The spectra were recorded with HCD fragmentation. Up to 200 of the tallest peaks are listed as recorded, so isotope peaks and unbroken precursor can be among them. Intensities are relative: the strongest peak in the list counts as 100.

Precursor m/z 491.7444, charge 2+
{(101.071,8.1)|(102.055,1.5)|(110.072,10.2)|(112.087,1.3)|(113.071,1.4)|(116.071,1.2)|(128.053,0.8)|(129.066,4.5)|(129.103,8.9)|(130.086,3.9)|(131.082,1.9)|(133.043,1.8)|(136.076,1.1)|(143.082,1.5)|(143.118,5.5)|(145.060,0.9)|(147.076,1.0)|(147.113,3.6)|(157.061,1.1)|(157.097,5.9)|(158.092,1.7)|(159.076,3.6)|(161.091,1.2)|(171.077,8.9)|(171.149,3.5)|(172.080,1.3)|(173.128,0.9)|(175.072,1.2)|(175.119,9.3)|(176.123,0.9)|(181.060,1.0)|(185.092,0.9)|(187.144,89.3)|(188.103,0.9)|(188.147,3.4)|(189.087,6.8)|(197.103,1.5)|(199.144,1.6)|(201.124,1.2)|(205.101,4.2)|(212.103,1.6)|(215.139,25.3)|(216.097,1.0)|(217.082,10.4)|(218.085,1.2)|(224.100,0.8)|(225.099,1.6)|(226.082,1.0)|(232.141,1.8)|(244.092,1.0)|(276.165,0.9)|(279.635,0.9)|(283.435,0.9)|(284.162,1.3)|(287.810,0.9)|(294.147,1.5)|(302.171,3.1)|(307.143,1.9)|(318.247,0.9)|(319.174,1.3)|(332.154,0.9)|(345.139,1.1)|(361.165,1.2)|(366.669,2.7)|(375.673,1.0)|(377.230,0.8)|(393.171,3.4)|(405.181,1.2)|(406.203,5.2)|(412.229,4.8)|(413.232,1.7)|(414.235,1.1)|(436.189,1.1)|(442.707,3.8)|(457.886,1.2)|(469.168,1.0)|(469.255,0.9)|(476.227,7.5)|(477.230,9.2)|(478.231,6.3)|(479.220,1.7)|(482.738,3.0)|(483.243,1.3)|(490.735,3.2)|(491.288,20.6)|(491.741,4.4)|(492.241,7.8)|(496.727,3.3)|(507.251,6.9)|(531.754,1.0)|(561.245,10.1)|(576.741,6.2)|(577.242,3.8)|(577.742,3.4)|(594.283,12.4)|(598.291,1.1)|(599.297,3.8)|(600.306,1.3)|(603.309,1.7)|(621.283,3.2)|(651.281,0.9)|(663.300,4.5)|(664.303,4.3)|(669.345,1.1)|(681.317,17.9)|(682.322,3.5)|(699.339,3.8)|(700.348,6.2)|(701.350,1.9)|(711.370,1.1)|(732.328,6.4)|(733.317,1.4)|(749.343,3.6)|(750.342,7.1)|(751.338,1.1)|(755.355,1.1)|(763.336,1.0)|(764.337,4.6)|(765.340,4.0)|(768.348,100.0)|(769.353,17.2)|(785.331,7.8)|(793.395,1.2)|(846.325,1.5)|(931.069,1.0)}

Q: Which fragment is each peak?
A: y1 +R 175.12, y2 +G 232.14, y3 +S 319.17, y4 +S 406.20, y5 +T 507.25, y6 +S 594.28, y7 +S 681.32, y8 +S 768.35, b2 +TL 215.14, b3 +S 302.17, y1-NH3 158.09, y7-H2O 663.30, y7-H2O++ 332.15, y8-H2O 750.34, y8-H2O++ 375.67, b3-H2O 284.16, a2 187.14, prec-H2O++ 482.74, prec++ 491.74, int. SG 145.06, int. SS-CO 147.08, int. SS-H2O 157.06, int. ST-CO 161.09, int. ST-H2O 171.08, int. LS-CO 173.13, int. SS 175.07, int. ST 189.09, int. LS 201.12, imm(R-NH3) 112.09, int. ST-H2O isotope 172.08, y1 isotope 176.12, a2 isotope 188.15, prec-H2O++ isotope 483.24, y7 isotope 682.32, y8 isotope 769.35

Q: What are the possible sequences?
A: TLSSSTSSGR
Estimated probability: 99%

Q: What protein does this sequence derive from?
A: Ubiquitin-associated protein 2-like (UBAP2L, Q14157), residues 703 to 712.

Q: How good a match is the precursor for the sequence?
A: Error +1.6 ppm vs. calculated m/z 491.7436.

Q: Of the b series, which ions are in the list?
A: b2 and b3.

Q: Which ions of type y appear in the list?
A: y1, y2, y3, y4, y5, y6, y7 and y8.